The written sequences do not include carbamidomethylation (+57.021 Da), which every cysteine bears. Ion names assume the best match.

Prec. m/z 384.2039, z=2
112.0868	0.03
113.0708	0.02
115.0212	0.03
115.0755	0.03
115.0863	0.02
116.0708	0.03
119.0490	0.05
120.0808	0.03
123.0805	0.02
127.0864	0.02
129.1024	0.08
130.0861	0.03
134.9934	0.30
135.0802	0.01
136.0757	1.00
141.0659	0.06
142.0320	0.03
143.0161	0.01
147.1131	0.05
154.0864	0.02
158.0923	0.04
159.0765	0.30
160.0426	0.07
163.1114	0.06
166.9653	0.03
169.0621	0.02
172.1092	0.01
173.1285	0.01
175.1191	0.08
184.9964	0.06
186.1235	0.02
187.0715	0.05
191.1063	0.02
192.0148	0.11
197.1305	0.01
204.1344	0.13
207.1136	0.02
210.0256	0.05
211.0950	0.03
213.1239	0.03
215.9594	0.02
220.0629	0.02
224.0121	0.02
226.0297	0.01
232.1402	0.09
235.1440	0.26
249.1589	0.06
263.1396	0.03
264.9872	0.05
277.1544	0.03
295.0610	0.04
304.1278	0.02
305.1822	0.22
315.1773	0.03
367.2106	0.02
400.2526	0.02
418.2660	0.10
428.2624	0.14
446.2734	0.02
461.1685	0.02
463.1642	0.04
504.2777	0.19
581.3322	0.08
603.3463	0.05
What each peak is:
129.1024 y(1)-H2O
130.0861 y(1)-NH3
136.0757 immonium Y
147.1131 y(1)
159.0765 a(2)
169.0621 b(2)-H2O
186.1235 y(2)-H2O
187.0715 b(2)
204.1344 y(2)
249.1589 internal YL-CO
277.1544 internal YL
305.1822 y(3)
400.2526 y(4)-H2O
418.2660 y(4)
581.3322 y(5)
Candidate: DAYLTGK [0.90]
Molecular formula: C34H54N8O12
Calculated monoisotopic mass: 766.3861 Da
Mass error: +9.3 ppm
Explained intensity: 47%
Cleavages seen: 5 of 6
From protein: DNA gyrase subunit A (gyrA, Q31RN3)
Protein positions: 231-237
Observed mass: 766.393 Da

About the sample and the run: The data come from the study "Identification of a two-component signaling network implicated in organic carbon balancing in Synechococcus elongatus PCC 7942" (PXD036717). Taxonomy: Synechococcus elongatus PCC 7942 = FACHB-805. The sample: strain: PCC 7942; material: cells; genotype: sucrose export strain (CscB-SPS); extract: streptavidin-enriched biotinylated proteins; comparison: ManS-APEX2 bait versus parent strain without fusion. Proteolytic enzyme: trypsin. Data were collected on Q Exactive. Peaks come from MaxQuant's processed lists, in which most multiply charged fragments are given as 1+.